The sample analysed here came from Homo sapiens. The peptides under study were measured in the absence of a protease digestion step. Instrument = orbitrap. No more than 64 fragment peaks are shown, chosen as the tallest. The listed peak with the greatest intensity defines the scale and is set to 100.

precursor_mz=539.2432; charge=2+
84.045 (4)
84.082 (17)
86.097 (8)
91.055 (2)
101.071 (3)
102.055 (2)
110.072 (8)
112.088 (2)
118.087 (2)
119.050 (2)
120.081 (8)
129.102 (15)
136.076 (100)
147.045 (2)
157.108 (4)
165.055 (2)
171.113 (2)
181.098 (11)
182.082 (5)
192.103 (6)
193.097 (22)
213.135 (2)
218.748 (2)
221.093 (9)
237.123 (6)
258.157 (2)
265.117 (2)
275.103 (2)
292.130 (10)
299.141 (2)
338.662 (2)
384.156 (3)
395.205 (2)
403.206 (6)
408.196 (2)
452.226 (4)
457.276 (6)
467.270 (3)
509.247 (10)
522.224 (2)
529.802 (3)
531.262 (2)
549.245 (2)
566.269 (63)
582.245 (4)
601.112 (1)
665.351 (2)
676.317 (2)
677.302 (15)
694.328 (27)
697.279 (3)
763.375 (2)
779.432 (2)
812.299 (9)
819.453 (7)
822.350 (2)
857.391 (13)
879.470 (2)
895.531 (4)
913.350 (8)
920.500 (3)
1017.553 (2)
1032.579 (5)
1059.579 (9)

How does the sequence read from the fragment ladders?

Neutral precursor mass: 1076.472 Da, from m/z 539.2432 at charge 2+.

Reading the y ions from the C-terminus, with water plus a proton (19.018) as the start:
y1 182.082: +163.064 = Y
y3 395.205: +213.123 = a mass that would fit G + R, or N + V
y4 452.226: +57.021 = G
y5 509.247: +57.021 = G
y6 566.269: +57.022 = G
y7 694.328: +128.059 = Q
y8 857.391: +163.063 = Y
Gap between the last y ion and the whole peptide (MH+): 220.09 = a mass that would fit G + Y

Starting from a proton (1.007), the b series reads from the N-terminus:
b2 221.093: +220.086 = a mass that would fit G + Y
b3 384.156: +163.063 = Y

Reading, N- to C-terminus: <gap 220.086>YQGGG<gap 213.123>Y (unresolved stretches are given as masses).

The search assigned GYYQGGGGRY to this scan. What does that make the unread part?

220.086: GY, 220.085 by calculation
213.123: GR, 213.123 by calculation
Whole peptide: calculated 1076.468 Da, measured 1076.472.

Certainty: 99%
Marked peaks: y1 at 182.08; y3 at 395.21; y4 at 452.23; y5 at 509.25; y6 at 566.27; y7 at 694.33; y8 at 857.39; b2 at 221.09; b3 at 384.16; y6-17 at 549.25; y7-17 at 677.30; a2 at 193.10; internal YQ at 292.13; imm Q-17 at 84.05; imm Q at 101.07; imm R-17 at 112.09; imm Y at 136.08